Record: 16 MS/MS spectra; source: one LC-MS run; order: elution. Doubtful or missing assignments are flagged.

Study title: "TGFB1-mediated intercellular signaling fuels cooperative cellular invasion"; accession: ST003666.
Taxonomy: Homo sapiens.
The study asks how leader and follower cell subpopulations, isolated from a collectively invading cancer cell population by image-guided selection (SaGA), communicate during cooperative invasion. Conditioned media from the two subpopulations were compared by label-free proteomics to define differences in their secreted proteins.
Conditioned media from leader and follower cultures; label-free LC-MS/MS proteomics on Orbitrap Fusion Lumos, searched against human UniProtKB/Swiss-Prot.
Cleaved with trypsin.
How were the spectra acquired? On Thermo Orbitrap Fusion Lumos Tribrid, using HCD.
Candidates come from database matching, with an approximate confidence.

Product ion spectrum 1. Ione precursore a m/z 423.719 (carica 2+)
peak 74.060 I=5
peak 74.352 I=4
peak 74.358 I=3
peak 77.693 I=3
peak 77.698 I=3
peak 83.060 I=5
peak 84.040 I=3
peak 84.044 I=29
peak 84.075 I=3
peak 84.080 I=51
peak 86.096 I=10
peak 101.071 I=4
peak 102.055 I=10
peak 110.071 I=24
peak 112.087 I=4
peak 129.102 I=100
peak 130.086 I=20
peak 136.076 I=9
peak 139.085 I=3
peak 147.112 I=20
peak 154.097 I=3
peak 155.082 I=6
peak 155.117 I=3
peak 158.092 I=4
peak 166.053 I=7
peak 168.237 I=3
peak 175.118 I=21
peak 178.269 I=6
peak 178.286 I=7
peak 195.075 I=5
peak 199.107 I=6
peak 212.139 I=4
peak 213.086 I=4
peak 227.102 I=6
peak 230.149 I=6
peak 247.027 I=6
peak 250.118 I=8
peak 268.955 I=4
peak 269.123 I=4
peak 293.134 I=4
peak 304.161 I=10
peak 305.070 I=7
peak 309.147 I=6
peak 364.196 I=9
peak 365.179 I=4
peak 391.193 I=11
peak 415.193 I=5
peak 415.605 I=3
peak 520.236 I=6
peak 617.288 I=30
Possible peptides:
* TKPESER 99%
Elemental formula: C34H59N11O14; Cleavages seen: 5 of 6; Precursor neutral mass: 845.423 Da
Peaks accounted for: 74.060 -> a1+, 84.044 -> imm. E-H2O, 84.080 -> imm. K-NH3, 102.055 -> imm. E, 112.087 -> imm. R-NH3, 158.092 -> y1-NH3+, 175.118 -> y1+, 212.139 -> b2-H2O+, 230.149 -> b2+, 304.161 -> y2+, 309.147 -> y5++, 391.193 -> y3+, 520.236 -> y4+, 617.288 -> y5+

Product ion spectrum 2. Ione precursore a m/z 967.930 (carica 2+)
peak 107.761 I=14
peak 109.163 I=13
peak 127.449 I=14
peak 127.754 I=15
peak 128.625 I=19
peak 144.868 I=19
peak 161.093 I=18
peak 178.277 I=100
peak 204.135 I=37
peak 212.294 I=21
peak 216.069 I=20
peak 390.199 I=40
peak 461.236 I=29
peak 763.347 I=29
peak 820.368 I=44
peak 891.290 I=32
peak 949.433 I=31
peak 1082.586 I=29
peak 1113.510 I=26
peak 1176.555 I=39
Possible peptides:
* EPTSSEQGGLEGSGSAAGEGK 90%
Elemental formula: C76H123N23O36; Cleavages seen: 7 of 20; Precursor neutral mass: 1933.845 Da
Peaks accounted for: 204.135 -> y2+, 390.199 -> y4+, 461.236 -> y5+, 763.347 -> y9+, 820.368 -> y10+, 949.433 -> y11+, 1176.555 -> y14+

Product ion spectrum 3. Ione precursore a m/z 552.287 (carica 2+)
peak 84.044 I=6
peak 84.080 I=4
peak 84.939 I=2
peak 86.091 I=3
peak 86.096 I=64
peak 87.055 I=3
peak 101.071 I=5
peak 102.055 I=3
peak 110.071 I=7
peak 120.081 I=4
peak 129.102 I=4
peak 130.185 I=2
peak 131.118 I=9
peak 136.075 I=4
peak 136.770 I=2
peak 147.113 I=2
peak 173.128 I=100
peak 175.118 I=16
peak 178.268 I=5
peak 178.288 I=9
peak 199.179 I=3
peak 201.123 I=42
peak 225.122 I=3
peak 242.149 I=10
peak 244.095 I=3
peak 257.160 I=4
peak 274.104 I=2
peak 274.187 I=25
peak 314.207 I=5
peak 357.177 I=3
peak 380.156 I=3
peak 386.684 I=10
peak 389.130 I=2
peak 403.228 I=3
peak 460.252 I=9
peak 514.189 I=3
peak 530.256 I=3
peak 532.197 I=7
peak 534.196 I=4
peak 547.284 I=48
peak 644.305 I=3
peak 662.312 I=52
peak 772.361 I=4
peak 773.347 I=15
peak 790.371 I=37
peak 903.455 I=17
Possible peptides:
* SLLQDSGEVR 99%
Elemental formula: C45H78N14O18; Cleavages seen: 8 of 9; Precursor neutral mass: 1102.559 Da
Peaks accounted for: 84.044 -> imm. E-H2O, 86.096 -> imm. L/I, 101.071 -> imm. Q, 102.055 -> imm. E, 173.128 -> a2+, 175.118 -> y1+, 201.123 -> b2+, 242.149 -> internal-LQ, 244.095 -> internal-QD, 257.160 -> y2-NH3+, 274.104 -> internal-SGE, 274.187 -> y2+, 314.207 -> b3+, 357.177 -> internal-LQD, 386.684 -> y7-H2O++, 389.130 -> internal-DSGE, 403.228 -> y3+, 460.252 -> y4+, 530.256 -> y5-NH3+, 547.284 -> y5+, 644.305 -> y6-H2O+, 662.312 -> y6+, 772.361 -> y7-H2O+, 773.347 -> y7-NH3+, 790.371 -> y7+, 903.455 -> y8+

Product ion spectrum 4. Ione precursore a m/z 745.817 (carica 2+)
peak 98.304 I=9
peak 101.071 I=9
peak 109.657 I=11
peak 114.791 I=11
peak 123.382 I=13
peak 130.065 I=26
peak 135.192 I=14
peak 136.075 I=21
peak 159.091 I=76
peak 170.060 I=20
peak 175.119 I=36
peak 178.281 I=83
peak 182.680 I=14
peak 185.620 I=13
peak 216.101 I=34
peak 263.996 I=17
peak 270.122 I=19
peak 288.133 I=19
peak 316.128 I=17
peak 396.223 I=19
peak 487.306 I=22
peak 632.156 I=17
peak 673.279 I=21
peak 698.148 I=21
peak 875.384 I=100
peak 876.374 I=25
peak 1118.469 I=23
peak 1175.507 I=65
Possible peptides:
* WEGGWGGAQEEER 90%
Elemental formula: C64H87N19O23; Cleavages seen: 4 of 12; Precursor neutral mass: 1489.619 Da
Peaks accounted for: 101.071 -> imm. Q, 159.091 -> imm. W, 175.119 -> y1+, 288.133 -> a2+, 316.128 -> b2+, 673.279 -> b6+, 875.384 -> y8+, 1175.507 -> y11+

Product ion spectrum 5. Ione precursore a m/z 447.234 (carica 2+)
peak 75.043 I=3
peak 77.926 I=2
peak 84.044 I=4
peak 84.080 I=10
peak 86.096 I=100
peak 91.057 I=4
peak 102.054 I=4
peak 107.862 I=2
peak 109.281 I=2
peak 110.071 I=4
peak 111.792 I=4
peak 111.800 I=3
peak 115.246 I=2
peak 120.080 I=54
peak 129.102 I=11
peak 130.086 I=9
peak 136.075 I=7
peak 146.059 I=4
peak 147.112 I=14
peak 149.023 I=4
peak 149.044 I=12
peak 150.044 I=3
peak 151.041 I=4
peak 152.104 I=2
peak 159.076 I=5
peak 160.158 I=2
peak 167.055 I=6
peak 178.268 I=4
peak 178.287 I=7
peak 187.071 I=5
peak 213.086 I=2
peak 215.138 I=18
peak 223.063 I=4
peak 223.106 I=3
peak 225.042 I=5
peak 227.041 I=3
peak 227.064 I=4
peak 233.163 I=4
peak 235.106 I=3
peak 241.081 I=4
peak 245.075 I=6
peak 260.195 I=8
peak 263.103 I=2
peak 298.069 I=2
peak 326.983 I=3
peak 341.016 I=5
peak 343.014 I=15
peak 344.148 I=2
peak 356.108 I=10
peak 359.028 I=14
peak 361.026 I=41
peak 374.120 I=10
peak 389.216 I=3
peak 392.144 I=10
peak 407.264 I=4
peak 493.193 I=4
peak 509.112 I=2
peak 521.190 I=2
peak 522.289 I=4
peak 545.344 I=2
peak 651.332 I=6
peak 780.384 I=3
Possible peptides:
* LEEDFIK 90%
Elemental formula: C41H64N8O14; Cleavages seen: 5 of 6; Precursor neutral mass: 892.453 Da
Peaks accounted for: 84.044 -> imm. E-H2O, 84.080 -> imm. K-NH3, 86.096 -> imm. L/I, 102.054 -> imm. E, 120.080 -> imm. F, 129.102 -> y1-H2O+, 130.086 -> y1-NH3+, 147.112 -> y1+, 215.138 -> a2+, 227.064 -> internal-ED-H2O, 235.106 -> internal-DF-CO, 245.075 -> internal-ED, 260.195 -> y2+, 263.103 -> internal-DF, 356.108 -> internal-EED-H2O, 374.120 -> internal-EED, 392.144 -> internal-EDF, 407.264 -> y3+, 522.289 -> y4+, 651.332 -> y5+

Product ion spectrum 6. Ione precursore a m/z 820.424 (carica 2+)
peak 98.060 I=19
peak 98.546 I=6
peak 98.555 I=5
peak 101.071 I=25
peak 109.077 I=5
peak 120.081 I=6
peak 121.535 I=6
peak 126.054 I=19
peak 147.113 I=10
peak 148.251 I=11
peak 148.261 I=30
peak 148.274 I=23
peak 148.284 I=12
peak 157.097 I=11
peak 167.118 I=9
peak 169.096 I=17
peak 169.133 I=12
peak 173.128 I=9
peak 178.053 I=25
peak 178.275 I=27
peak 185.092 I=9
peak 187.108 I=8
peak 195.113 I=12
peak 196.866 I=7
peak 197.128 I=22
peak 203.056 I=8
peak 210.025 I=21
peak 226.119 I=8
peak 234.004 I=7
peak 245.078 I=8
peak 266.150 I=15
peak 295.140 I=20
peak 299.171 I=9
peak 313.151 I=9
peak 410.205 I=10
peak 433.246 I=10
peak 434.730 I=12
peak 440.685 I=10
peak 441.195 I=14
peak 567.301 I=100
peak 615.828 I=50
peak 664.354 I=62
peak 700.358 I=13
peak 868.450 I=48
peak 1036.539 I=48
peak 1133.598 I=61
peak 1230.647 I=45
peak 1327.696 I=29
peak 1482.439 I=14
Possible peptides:
* SPQPPPPAPAPARDEL 90%
Elemental formula: C73H114N20O23; Cleavages seen: 7 of 15; Precursor neutral mass: 1638.833 Da
Peaks accounted for: 101.071 -> imm. Q, 157.097 -> a2+, 167.118 -> internal-PP-CO, 169.096 -> internal-PA, 185.092 -> b2+, 195.113 -> internal-PP, 226.119 -> internal-PQ, 245.078 -> internal-DE, 266.150 -> internal-PPA, 295.140 -> b3-H2O+, 313.151 -> b3+, 410.205 -> b4+, 434.730 -> y8++, 567.301 -> y11++, 615.828 -> y12++, 664.354 -> y13++, 700.358 -> y6+, 868.450 -> y8+, 1036.539 -> y10+, 1133.598 -> y11+, 1230.647 -> y12+, 1327.696 -> y13+

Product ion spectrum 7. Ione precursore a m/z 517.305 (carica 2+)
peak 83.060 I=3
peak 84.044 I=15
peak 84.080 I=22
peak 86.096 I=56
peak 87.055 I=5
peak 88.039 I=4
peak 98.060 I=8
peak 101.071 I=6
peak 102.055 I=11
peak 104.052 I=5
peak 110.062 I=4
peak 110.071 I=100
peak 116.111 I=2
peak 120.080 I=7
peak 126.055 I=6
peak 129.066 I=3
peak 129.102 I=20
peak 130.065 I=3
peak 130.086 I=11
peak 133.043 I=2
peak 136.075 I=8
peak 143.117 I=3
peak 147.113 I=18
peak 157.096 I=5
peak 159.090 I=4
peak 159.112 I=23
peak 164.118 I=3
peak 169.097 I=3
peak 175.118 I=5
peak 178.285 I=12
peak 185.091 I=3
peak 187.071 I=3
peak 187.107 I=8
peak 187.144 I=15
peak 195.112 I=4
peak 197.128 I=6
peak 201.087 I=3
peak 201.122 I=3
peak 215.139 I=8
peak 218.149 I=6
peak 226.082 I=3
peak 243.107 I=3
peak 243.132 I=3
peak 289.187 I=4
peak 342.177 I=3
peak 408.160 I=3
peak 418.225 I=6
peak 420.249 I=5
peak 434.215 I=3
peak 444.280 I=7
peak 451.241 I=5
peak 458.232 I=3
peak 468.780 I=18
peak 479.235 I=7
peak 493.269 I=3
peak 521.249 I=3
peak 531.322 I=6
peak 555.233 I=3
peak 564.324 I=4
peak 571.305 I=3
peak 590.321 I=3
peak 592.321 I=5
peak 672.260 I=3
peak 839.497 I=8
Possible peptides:
* PPPANLPSLK 50%
* other 50%
Precursor neutral mass: 1032.595 Da
Peaks accounted for: 84.080 -> imm. K-NH3, 86.096 -> imm. L/I, 87.055 -> imm. N, 129.102 -> y1-H2O+, 130.086 -> y1-NH3+, 147.113 -> y1+, 195.112 -> b2+, 420.249 -> y8++, 444.280 -> y4+, 468.780 -> y9++, 839.497 -> y8+

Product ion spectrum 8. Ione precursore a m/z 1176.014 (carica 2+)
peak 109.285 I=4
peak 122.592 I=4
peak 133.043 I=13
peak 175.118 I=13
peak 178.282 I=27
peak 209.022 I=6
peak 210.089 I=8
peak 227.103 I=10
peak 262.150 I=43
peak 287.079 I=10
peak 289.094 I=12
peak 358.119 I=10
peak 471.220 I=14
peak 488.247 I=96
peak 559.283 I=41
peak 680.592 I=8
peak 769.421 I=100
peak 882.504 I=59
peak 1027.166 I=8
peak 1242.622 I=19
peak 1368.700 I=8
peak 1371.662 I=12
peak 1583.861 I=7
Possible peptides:
* SAC(+57.02)GSAC(+57.02)QGTEGSTDLPLAPESR 90%
Elemental formula: C92H151N29O39S2; Cleavages seen: 8 of 22; Precursor neutral mass: 2350.013 Da
Peaks accounted for: 133.043 -> imm. C(cam), 175.118 -> y1+, 227.103 -> internal-PE, 262.150 -> y2+, 289.094 -> internal-C(+57.02)Q, 358.119 -> b4-H2O+, 471.220 -> y4-NH3+, 488.247 -> y4+, 559.283 -> y5+, 769.421 -> y7+, 882.504 -> y8+, 1242.622 -> y12+, 1371.662 -> y13+

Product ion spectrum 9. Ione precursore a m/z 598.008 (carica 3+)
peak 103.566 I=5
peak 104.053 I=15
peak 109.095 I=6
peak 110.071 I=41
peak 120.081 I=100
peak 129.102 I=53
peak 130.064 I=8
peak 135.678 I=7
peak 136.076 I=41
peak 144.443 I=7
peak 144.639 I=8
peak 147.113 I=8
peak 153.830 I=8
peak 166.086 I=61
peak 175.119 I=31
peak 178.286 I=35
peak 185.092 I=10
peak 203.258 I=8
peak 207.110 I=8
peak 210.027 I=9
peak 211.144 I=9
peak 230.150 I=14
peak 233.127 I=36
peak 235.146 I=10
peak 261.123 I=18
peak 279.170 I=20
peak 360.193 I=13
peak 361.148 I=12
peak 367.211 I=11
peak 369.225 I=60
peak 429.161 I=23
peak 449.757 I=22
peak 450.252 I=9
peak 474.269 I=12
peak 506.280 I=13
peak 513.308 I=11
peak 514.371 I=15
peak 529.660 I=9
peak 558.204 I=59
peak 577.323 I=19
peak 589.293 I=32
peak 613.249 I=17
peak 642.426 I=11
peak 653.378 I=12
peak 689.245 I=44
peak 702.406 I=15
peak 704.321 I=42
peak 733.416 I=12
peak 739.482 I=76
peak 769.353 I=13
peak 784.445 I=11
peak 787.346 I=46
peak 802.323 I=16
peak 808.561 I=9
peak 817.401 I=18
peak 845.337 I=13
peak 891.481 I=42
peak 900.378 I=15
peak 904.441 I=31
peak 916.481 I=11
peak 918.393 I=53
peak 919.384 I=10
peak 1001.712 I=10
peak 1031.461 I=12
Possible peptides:
* KPYVEEGLHPQIIIR 90%
Elemental formula: C83H134N22O22; Cleavages seen: 6 of 14; Precursor neutral mass: 1791.002 Da
Peaks accounted for: 110.071 -> imm. H, 136.076 -> imm. Y, 175.119 -> y1+, 514.371 -> y4+, 642.426 -> y5+, 702.406 -> y12++, 739.482 -> y6+, 916.481 -> b8+

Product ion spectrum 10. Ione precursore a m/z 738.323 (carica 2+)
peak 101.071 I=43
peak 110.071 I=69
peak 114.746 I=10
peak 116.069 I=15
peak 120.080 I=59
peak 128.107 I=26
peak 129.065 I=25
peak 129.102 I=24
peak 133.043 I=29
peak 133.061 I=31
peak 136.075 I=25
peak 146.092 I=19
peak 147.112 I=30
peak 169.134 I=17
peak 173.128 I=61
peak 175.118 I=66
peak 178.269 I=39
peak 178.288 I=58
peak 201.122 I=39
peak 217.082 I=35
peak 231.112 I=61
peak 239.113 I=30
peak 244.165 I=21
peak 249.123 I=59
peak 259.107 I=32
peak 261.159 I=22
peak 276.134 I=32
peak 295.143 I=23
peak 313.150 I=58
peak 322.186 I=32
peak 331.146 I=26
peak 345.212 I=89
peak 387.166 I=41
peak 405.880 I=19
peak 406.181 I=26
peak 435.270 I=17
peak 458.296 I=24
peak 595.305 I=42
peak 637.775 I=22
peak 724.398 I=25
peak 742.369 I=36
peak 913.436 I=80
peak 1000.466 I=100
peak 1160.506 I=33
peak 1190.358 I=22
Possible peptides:
* VTDC(+57.02)SGNFC(+57.02)LFR 99%
Elemental formula: C62H94N18O20S2; Cleavages seen: 9 of 11; Precursor neutral mass: 1474.631 Da
Peaks accounted for: 120.080 -> imm. F, 133.043 -> imm. C(cam), 173.128 -> a2+, 175.118 -> y1+, 201.122 -> b2+, 322.186 -> y2+, 435.270 -> y3+, 595.305 -> y4+, 742.369 -> y5+, 913.436 -> y7+, 1000.466 -> y8+, 1160.506 -> y9+

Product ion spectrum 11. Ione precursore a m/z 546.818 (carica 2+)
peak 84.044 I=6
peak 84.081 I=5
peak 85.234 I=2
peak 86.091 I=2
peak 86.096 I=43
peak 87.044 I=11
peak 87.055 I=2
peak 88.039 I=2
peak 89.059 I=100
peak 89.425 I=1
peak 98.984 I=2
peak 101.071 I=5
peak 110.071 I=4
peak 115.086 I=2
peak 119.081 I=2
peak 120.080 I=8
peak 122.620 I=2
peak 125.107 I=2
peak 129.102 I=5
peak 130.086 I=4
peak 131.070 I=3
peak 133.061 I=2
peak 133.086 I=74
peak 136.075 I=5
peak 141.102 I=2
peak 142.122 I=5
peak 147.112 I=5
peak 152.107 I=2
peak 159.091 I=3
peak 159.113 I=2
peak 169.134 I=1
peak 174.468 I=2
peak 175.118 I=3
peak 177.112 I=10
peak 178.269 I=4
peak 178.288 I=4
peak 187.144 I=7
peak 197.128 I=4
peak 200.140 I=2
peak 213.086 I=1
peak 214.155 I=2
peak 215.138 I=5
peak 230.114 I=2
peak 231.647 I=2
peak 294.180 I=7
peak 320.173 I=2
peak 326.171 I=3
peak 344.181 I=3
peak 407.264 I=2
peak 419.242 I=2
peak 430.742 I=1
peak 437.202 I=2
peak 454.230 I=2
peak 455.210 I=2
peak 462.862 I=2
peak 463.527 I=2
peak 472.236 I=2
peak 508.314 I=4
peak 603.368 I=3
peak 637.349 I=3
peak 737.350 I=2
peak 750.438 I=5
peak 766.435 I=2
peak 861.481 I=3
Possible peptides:
* LTQIETLFK 95%
Elemental formula: C51H85N11O15; Cleavages seen: 7 of 8; Precursor neutral mass: 1091.621 Da
Peaks accounted for: 84.044 -> imm. E-H2O, 84.081 -> imm. K-NH3, 86.096 -> imm. L/I, 101.071 -> imm. Q, 120.080 -> imm. F, 129.102 -> y1-H2O+, 130.086 -> y1-NH3+, 147.112 -> y1+, 187.144 -> a2+, 197.128 -> b2-H2O+, 215.138 -> b2+, 294.180 -> y2+, 326.171 -> b3-NH3+, 344.181 -> internal-IET, 407.264 -> y3+, 430.742 -> y7-H2O++, 472.236 -> internal-TQIE, 508.314 -> y4+, 637.349 -> y5+, 750.438 -> y6+, 861.481 -> y7-NH3+

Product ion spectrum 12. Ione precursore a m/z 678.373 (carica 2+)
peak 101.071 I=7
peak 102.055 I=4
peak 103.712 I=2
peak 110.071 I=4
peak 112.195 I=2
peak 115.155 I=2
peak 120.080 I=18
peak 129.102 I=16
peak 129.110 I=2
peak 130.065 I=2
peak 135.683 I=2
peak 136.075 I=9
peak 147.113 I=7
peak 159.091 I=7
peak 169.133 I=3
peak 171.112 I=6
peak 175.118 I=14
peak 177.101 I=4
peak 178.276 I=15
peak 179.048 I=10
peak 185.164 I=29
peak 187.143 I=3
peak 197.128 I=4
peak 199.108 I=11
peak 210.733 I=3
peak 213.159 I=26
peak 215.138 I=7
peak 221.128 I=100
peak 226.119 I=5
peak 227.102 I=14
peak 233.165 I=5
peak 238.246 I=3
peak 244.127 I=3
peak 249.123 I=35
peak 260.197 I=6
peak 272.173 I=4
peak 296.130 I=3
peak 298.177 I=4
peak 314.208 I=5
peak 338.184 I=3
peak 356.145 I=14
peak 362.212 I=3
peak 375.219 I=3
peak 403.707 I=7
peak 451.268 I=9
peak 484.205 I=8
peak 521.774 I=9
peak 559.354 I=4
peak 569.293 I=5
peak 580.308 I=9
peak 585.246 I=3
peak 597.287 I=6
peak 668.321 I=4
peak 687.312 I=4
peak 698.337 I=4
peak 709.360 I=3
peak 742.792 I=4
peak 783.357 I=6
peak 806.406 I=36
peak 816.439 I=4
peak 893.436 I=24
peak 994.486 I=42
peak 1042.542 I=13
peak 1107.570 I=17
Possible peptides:
* VLTPEEQLADKL 75%
* other 25%
Precursor neutral mass: 1354.731 Da
Peaks accounted for: 101.071 -> imm. Q, 102.055 -> imm. E, 185.164 -> a2+, 213.159 -> b2+, 260.197 -> y2+, 314.208 -> b3+, 375.219 -> y3+, 521.774 -> y9++, 816.439 -> y7+, 1042.542 -> y9+

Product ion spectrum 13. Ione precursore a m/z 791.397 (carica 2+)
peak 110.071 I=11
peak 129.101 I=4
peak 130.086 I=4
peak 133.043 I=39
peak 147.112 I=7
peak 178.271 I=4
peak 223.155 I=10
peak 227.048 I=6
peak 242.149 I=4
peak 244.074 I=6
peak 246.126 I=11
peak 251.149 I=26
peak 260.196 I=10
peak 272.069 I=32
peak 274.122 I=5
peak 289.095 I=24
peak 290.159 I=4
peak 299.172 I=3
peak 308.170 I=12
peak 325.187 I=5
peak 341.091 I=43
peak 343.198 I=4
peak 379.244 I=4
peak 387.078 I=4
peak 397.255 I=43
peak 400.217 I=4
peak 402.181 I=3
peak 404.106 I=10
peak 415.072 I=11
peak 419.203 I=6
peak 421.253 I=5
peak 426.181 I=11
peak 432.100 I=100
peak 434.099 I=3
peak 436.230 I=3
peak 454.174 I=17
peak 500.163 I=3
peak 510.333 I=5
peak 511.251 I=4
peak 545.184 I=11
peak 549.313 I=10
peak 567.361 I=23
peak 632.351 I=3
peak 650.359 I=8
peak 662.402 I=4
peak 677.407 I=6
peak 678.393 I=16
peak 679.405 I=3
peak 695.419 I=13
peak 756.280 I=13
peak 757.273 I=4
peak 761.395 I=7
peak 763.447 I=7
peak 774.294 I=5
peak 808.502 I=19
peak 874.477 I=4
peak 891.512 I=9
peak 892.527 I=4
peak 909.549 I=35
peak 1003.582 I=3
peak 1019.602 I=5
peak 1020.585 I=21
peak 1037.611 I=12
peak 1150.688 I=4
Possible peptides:
* C(+57.02)Q(-17.03)C(+57.02)LQTLQGIHLK 75%
* other 25%
Precursor neutral mass: 1580.779 Da
Peaks accounted for: 110.071 -> imm. H, 129.101 -> y1-H2O+, 130.086 -> y1-NH3+, 133.043 -> a1+, 147.112 -> y1+, 223.155 -> internal-IH-CO, 242.149 -> internal-LQ, 244.074 -> a2+, 246.126 -> internal-C(+57.02)L-CO, 251.149 -> internal-IH, 260.196 -> y2+, 272.069 -> b2+, 274.122 -> internal-C(+57.02)L, 299.172 -> internal-LQG, 308.170 -> internal-GIH, 325.187 -> internal-LQT-H2O, 343.198 -> internal-LQT, 379.244 -> y3-H2O+, 397.255 -> y3+, 400.217 -> internal-TLQG, 402.181 -> internal-C(+57.02)LQ, 404.106 -> a3+, 415.072 -> b3-NH3+, 421.253 -> internal-GIHL, 432.100 -> b3+, 436.230 -> internal-QGIH, 545.184 -> b4+, 567.361 -> y5+, 678.393 -> y6-NH3+, 695.419 -> y6+, 756.280 -> b6-H2O+, 774.294 -> b6+, 808.502 -> y7+, 892.527 -> y8-NH3+, 909.549 -> y8+, 1019.602 -> y9-H2O+, 1020.585 -> y9-NH3+, 1037.611 -> y9+, 1150.688 -> y10+

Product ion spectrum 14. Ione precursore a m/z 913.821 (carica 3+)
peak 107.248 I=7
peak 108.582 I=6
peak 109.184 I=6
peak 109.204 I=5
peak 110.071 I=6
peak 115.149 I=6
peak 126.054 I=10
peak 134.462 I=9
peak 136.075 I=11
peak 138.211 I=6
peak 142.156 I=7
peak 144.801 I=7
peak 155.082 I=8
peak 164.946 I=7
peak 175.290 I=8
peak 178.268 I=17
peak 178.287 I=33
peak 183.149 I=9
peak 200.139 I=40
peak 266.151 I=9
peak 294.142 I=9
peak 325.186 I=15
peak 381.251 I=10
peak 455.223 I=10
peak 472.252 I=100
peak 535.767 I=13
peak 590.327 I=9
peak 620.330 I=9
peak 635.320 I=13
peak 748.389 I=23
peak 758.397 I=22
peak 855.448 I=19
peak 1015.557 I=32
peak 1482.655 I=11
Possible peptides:
* NLPPPLGGAAGHPGSAVSAAPGILYPGGNK isolated at M+2 60%
* other 40%
Precursor neutral mass: 2738.441 Da (M+2 peak)
Peaks accounted for: 110.071 -> imm. H, 136.075 -> imm. Y, 155.082 -> internal-PG, 200.139 -> a2+, 325.186 -> b3+, 381.251 -> internal-PGIL, 455.223 -> y5-NH3+, 472.252 -> y5+, 590.327 -> b13++, 635.320 -> y6+, 748.389 -> y7+, 1015.557 -> y10+

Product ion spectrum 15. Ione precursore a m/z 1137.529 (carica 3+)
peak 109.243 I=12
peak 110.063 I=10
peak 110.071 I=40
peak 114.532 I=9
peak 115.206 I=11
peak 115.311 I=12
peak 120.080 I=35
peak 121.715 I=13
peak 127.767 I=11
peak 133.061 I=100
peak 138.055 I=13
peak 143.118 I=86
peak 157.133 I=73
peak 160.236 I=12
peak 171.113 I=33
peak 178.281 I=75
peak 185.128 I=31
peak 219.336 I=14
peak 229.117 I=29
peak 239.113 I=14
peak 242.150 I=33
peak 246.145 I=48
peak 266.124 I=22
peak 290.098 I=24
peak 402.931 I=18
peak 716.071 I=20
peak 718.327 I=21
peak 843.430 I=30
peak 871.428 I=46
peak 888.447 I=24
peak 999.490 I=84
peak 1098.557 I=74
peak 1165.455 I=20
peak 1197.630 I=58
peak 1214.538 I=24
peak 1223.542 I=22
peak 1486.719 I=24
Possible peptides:
* GILGYTEHQVVSSDFNSDTHSSTFDAGAGIALN 90%
Elemental formula: C147H220N40O54; Cleavages seen: 8 of 32; Precursor neutral mass: 3409.565 Da
Peaks accounted for: 110.071 -> imm. H, 120.080 -> imm. F, 133.061 -> y1+, 143.118 -> a2+, 157.133 -> internal-IA-CO, 171.113 -> b2+, 185.128 -> internal-IA, 229.117 -> y2-NH3+, 239.113 -> internal-TH, 242.150 -> internal-AGI, 246.145 -> y2+, 266.124 -> internal-HQ, 290.098 -> internal-SSD, 843.430 -> a8+, 871.428 -> b8+, 999.490 -> b9+, 1098.557 -> b10+, 1197.630 -> b11+, 1223.542 -> b23-NH3++, 1486.719 -> b14+

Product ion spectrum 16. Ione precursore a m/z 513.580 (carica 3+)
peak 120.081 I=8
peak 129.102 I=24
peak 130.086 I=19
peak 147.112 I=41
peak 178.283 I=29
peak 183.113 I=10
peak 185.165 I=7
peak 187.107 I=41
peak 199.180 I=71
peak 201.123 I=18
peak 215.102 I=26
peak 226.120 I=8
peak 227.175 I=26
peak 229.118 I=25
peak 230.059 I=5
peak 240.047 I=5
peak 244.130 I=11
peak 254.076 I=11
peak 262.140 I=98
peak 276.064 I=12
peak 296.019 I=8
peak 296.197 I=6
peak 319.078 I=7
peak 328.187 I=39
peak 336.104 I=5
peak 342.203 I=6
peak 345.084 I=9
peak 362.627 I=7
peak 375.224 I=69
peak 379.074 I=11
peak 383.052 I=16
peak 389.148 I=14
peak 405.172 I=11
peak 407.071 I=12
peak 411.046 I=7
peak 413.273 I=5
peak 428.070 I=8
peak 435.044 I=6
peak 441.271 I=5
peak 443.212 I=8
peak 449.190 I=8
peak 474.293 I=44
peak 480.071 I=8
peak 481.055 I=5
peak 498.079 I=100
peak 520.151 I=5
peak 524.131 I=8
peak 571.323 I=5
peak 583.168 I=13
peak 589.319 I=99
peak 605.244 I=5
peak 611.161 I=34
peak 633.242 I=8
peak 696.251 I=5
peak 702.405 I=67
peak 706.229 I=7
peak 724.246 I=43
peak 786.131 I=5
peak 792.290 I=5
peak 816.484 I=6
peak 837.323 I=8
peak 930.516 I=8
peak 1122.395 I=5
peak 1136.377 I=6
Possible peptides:
* LIC(+119.00)C(+57.02)DILDVLDK 90%
Elemental formula: C64H111N15O22S3; Cleavages seen: 10 of 11; Precursor neutral mass: 1537.718 Da
Peaks accounted for: 129.102 -> y1-H2O+, 130.086 -> y1-NH3+, 147.112 -> y1+, 187.107 -> internal-DV-CO, 199.180 -> a2+, 201.123 -> internal-DI-CO, 215.102 -> internal-DV, 227.175 -> b2+, 229.118 -> internal-DI, 244.130 -> y2-H2O+, 262.140 -> y2+, 276.064 -> internal-C(+57.02)D, 328.187 -> internal-LDV, 336.104 -> internal-IC(+119.00), 342.203 -> internal-DIL, 375.224 -> y3+, 383.052 -> internal-C(+119.00)C(+57.02), 389.148 -> internal-C(+57.02)DI, 441.271 -> internal-ILDV, 443.212 -> internal-DVLD, 449.190 -> b3+, 474.293 -> y4+, 498.079 -> internal-C(+119.00)C(+57.02)D, 589.319 -> y5+, 611.161 -> internal-IC(+119.00)C(+57.02)D, 696.251 -> a5+, 702.405 -> y6+, 706.229 -> b5-H2O+, 724.246 -> b5+, 837.323 -> b6+, 930.516 -> y8+